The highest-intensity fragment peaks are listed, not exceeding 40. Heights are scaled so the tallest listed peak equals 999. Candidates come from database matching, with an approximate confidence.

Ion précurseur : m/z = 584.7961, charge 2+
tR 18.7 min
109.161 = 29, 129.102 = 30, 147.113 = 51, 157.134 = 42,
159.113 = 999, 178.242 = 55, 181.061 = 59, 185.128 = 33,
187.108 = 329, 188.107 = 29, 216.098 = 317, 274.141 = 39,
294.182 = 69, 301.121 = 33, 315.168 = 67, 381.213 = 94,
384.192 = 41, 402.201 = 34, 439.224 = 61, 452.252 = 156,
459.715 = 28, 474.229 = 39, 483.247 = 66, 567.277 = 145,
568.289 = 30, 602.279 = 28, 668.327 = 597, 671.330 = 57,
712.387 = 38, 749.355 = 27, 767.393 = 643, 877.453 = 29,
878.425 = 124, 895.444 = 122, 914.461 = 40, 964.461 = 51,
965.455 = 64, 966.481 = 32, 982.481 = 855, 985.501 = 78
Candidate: SVSQVTDASFK
Certainty: 99%
Formula: C50H81N13O19 | Monoisotopic mass: 1167.5772 Da | Precursor error: +0.4 ppm | Share of listed intensity explained: 88% | Backbone bonds with an ion: 9 of 10 | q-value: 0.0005 | From protein: Thioredoxin (trxA, P50254) | Residues: 2-12 | Precursor neutral mass: 1167.578 Da | Stretches of unproven order: S1-V2
Matched peaks: 147.113 -> y(1), 294.182 -> y(2), 381.213 -> y(3), 452.252 -> y(4), 567.277 -> y(5), 668.327 -> y(6), 767.393 -> y(7), 895.444 -> y(8), 982.481 -> y(9), 187.108 -> b(2), 274.141 -> b(3), 402.201 -> b(4), 129.102 -> y(1)-H2O, 877.453 -> y(8)-H2O, 878.425 -> y(8)-NH3, 439.224 -> y(8)-H2O 2+, 964.461 -> y(9)-H2O, 965.455 -> y(9)-NH3, 384.192 -> b(4)-H2O, 483.247 -> b(5)-H2O, 159.113 -> a(2), 216.098 -> internal SQ, 315.168 -> internal VSQ

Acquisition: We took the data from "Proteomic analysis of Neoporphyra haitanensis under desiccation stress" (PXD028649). In terms of species, the sample is from Pyropia haitanensis. Digested with trypsin. Tandem mass spectra were obtained on Orbitrap Fusion Lumos by means of HCD fragmentation.